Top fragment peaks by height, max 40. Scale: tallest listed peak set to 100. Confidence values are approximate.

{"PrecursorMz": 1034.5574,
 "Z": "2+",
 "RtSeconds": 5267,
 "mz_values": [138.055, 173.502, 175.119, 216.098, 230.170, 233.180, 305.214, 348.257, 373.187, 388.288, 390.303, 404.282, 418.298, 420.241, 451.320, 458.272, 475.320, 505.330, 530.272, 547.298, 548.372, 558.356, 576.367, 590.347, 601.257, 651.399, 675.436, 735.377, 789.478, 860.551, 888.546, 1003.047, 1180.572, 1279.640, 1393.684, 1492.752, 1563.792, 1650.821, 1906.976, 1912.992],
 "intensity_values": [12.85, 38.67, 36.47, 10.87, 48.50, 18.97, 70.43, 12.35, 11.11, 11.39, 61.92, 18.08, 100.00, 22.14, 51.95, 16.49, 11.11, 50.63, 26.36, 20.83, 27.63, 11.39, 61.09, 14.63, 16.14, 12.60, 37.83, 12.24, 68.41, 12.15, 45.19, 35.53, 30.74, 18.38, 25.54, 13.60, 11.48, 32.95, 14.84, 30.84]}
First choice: [TMTpro]-ISAVNVFPSNTSPFQR
How sure: 99%
Alternative assignments: n/a
Calculated monoisotopic mass: 2067.1074 Da; Precursor mass error: -3.4 ppm; Explained intensity: 67%; Bonds covered: 9 of 15; Observed mass: 2067.100 Da; Residues the ladder does not order: F7-N10, T11-S12, P13-Q15
Ions assigned:
418.298 b1
305.214 whole tag
789.478 b5
390.303 a1
576.367 b3
505.330 b2
888.546 b6
675.436 b4
175.119 y1
1650.821 y15
1180.572 y10
548.372 a3
530.272 y4-NH3
1393.684 y12
547.298 y4
1279.640 y11
1492.752 y13
735.377 y6
860.551 a6
1563.792 y14
558.356 b3-H2O
373.187 internal-PFQ
216.098 internal-NT

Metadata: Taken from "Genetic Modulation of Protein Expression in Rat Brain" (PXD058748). The sample material stems from Rattus norvegicus. Sample details: material: whole brain. Digestion was done with trypsin. Mass spectrometer: Orbitrap Fusion. Fragmentation method: HCD.